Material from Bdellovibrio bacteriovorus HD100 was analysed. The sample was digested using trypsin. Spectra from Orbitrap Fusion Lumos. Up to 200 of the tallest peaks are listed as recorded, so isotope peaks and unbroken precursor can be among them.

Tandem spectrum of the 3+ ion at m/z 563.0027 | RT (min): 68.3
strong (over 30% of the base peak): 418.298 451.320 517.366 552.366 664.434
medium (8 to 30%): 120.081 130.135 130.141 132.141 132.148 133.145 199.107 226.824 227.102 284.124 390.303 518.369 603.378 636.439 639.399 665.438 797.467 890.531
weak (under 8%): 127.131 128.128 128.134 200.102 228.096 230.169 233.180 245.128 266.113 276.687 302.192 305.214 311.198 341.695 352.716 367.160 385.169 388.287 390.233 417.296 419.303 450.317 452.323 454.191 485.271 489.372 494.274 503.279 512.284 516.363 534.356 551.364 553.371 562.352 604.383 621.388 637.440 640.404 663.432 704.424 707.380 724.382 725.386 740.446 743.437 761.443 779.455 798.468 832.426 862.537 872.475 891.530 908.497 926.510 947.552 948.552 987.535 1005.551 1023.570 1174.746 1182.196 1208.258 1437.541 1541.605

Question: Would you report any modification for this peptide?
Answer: Yes. Present: a TMTpro tag on the N-terminus and a TMTpro tag on K10.

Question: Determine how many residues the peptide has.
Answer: 10 residues in total.

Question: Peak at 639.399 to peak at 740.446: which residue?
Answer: Spacing 101.047 -> threonine (T), residue mass 101.048.

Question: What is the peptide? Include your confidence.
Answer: [+304.2071]-IVFPEGTSTK[+304.2071]
Confidence: near certain

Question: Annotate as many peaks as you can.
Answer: 120.08 -> imm F, 127.13 -> reporter, 128.13 -> reporter, 128.13 -> reporter, 130.14 -> reporter, 130.14 -> reporter, 132.14 -> reporter, 132.15 -> reporter, 133.15 -> reporter, 199.11 -> int(PE-CO), 227.10 -> int(PE), 245.13 -> int(FP), 266.11 -> int(PEG-H2O), 276.69 -> y2++, 284.12 -> int(PEG), 305.21 -> tag ion, 311.20 -> y3-H2O++, 385.17 -> int(PEGT), 390.23 -> y5-H2O++, 390.30 -> a1+, 418.30 -> b1+, 419.30 -> b1+ isotope, 451.32 -> y1+, 452.32 -> y1+ isotope, 489.37 -> a2+, 503.28 -> y7-H2O++, 512.28 -> y7++, 517.37 -> b2+, 518.37 -> b2+ isotope, 534.36 -> y2-H2O+, 552.37 -> y2+, 553.37 -> y2+ isotope, 621.39 -> y3-H2O+, 636.44 -> a3+, 637.44 -> a3+ isotope, 639.40 -> y3+, 640.40 -> y3+ isotope, 664.43 -> b3+, 665.44 -> b3+ isotope, 740.45 -> y4+, 779.46 -> y5-H2O+, 797.47 -> y5+, 798.47 -> y5+ isotope, 862.54 -> a5+, 890.53 -> b5+, 891.53 -> b5+ isotope, 908.50 -> y6-H2O+, 926.51 -> y6+, 947.55 -> b6+, 948.55 -> b6+ isotope, 1005.55 -> y7-H2O+, 1023.57 -> y7+